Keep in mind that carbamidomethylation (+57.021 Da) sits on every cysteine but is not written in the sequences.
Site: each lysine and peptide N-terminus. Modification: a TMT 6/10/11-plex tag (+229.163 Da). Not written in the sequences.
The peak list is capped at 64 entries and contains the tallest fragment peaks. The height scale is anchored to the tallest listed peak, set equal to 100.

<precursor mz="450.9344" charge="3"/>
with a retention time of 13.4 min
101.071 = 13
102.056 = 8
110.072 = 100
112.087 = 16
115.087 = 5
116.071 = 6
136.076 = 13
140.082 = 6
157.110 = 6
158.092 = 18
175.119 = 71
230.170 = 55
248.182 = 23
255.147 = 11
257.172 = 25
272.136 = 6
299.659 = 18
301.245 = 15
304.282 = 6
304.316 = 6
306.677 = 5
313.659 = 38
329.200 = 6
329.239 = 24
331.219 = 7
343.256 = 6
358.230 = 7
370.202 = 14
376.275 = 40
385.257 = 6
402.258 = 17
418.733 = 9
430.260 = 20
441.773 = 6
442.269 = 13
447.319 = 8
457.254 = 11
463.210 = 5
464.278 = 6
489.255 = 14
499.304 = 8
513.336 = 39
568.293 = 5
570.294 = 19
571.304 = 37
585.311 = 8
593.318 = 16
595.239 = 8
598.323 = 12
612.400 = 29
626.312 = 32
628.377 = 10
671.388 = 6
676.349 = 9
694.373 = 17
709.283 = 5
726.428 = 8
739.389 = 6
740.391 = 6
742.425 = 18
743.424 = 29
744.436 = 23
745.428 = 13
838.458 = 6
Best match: DSGHLVHK (confidence 0.95)
Calculated monoisotopic mass: 1349.7821 Da
Matched intensity: 38%
Bonds covered: 5 of 7
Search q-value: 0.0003
Protein: E3 ubiquitin-protein ligase (Hectd1, D3ZLS5)
Organism: Rattus norvegicus
Measured neutral mass: 1349.781 Da
Stretches of unproven order: D1-G3
Marked peaks:
110.072  imm(H)
230.170  tag ion
257.172  y2 2+
313.659  b4 2+
370.202  b5 2+
376.275  y1
489.255  b3
513.336  y2
612.400  y3
626.312  b4
739.389  b5
838.458  b6

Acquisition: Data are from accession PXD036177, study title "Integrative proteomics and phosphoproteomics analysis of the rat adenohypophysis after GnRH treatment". Species sampled: Rattus norvegicus. Sample details: material: adenohypophysis; multiplexed conditions: negative control and GnRH (gonadorelin) treated. Protease for the digest: trypsin. For these measurements the instrument was Q Exactive HF and fragmentation was done by HCD.